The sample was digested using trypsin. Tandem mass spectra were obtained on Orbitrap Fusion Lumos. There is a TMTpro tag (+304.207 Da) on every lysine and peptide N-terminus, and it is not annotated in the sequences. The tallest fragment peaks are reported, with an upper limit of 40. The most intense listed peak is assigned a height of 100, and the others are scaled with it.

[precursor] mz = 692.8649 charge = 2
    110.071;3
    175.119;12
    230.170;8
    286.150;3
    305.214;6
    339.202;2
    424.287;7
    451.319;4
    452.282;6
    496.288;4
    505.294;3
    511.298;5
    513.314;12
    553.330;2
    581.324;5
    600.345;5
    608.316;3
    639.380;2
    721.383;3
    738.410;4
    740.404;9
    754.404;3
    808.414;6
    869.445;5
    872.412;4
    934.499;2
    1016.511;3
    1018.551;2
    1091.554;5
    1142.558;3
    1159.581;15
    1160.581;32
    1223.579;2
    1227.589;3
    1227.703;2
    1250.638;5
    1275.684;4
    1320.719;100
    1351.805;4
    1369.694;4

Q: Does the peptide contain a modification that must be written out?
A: Yes. The peptide carries the following: oxidation on M4.

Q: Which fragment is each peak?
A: 175.12 [y1 +R] | 513.31 [y4 +PLQ] | 600.35 [y5 +S] | 452.28 [b1 +F] | 581.32 [b2 +E] | 872.41 [b5 +GM(ox)S] | 286.15 [y2-NH3] | 496.29 [y4-NH3] | 740.40 [y7-CH4SO] | 869.45 [y8-CH4SO] | 721.38 [b4-CH4SO] | 808.41 [b5-CH4SO] | 1018.55 [b7-CH4SO] | 424.29 [a1] | 553.33 [a2] | 305.21 [whole tag]

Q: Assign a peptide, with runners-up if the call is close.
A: FEGM(ox)SPLQR
P(correct): 99%

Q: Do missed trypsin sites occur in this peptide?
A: None.

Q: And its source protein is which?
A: BolA-like protein 1 (Bola1, Q9D8S9), residues 77 to 85.